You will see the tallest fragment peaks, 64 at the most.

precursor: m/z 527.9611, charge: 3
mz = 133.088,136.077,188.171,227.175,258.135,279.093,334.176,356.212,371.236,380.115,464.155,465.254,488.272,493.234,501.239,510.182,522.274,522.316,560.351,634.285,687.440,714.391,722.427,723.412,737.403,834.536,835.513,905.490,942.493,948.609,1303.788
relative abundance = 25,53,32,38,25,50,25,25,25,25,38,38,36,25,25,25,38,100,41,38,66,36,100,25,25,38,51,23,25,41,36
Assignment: YDGQAVILSIPHLR
Estimated confidence: 90%
Close rivals: none close
Monoisotopic mass: 1580.8675 Da
Precursor error: -3.8 ppm
Bonds covered: 5 of 13
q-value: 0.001
Observed mass: 1580.861 Da
Order not fixed by the main ion series: Y1-D2, G3-V6, S9-I10, P11-R14
Fragment ions: [(136.08, "imm. Y"), (279.09, "b2"), (522.32, "y4"), (634.29, "b6"), (722.43, "y6"), (835.51, "y7"), (948.61, "y8"), (1303.79, "y12")]

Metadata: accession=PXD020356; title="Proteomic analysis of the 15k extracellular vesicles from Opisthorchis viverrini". Sample organism: Opisthorchis viverrini. The study characterises the proteome of the larger extracellular vesicles (microvesicles pelleting at 15,000 g) released by the liver fluke Opisthorchis viverrini. Vesicles were split into surface-exposed peptides, luminal cargo and membrane-associated proteins, and each fraction was analysed by LC-MS/MS. 15k EVs trypsin-shaved for surface peptides; sonicated to release cargo; pellet solubilised in Triton X-100/SDS for membrane proteins; SDS-PAGE in-gel digestion; Zip-Tip desalting; nanoLC C18 3-40% acetonitrile gradient; TripleTOF 6600 positive-mode IDA. Recorded for this sample: material: extracellular vesicles pelleting at 15,000 g (microvesicles); extract: EV cargo (luminal) proteins. The protein sample was treated with trypsin for digestion. The instrument used was TripleTOF 6600.